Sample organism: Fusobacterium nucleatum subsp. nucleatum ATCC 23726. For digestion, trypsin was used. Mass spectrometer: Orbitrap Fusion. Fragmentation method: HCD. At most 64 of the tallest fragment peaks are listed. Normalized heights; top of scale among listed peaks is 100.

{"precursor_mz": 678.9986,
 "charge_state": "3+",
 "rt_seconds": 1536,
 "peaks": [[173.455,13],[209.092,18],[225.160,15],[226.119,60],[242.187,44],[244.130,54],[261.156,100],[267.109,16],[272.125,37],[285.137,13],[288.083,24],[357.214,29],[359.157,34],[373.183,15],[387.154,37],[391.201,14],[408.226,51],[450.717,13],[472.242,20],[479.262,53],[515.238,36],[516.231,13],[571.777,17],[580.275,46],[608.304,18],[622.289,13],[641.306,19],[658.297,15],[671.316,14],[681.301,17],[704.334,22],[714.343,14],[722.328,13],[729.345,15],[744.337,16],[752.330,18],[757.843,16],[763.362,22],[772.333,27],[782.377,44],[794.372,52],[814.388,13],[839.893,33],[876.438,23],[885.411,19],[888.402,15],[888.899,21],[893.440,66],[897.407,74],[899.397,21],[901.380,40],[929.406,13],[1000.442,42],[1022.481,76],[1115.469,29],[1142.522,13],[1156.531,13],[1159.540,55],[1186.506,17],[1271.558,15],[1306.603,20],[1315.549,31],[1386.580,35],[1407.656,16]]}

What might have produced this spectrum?
1. LKDN(+0.98)GVTFHEVDAEAFNK (confidence 0.99)

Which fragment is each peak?
y2+ 261.16
y9+ 1022.48
y16++ 897.41
y8+ 893.44
y10+ 1159.54
y2-NH3+ 244.13
y4+ 479.26
y7+ 794.37
y3+ 408.23
y10++ 580.28
y14++ 782.38
b2+ 242.19
N(+0.98)GV internal 272.13
DN(+0.98)GV internal 387.15
KDN(+0.98) internal 359.16
y15++ 839.89
b3+ 357.21
DN(+0.98)G internal 288.08
b8+ 876.44
y12++ 704.33
y16-NH3++ 888.90
y11+ 1306.60
b4+ 472.24
y17+++ 641.31
y5+ 608.30
b10++ 571.78
y12+ 1407.66
HE internal 267.11
y16-H2O++ 888.40
b2-NH3+ 225.16
y3-NH3+ 391.20
b13++ 714.34
b15++ 814.39
y10-NH3+ 1142.52
FH internal 285.14